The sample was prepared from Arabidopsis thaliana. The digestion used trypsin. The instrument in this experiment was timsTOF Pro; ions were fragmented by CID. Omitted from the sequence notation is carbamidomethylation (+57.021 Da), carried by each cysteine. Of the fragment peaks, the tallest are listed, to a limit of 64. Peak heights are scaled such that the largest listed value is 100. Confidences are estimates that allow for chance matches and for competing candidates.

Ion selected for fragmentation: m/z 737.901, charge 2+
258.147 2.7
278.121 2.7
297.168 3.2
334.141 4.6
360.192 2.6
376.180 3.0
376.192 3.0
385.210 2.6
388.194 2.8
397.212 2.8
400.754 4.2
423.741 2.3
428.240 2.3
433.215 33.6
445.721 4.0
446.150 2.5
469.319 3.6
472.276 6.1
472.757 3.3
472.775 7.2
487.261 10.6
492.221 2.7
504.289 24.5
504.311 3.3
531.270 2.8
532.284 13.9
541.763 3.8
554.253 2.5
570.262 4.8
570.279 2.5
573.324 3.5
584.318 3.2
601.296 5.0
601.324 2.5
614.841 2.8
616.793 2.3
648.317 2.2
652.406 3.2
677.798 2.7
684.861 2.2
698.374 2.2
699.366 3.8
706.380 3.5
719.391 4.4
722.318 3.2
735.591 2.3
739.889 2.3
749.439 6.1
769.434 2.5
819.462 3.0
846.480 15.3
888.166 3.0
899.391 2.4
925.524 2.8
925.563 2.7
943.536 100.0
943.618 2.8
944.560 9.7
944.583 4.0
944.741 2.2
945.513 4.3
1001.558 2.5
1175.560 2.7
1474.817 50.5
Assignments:
376.192 b3
423.741 y7^2
433.215 b4
472.276 y8^2
472.775 y8^2 iso1
504.289 a5
532.284 b5
570.262 int. PPPYD
614.841 y11^2
846.480 y7
925.524 y8-H2O
943.536 y8
1474.817 precursor
Proposed peptide: VFEGVPPPYDKVK, 90%
Modified residues: none | Molecular formula: C71H107N15O19 | Intensity explained: 61% | Measured neutral mass: 1473.787 Da | Residues whose order the peaks leave open: V1-F2, P7-K13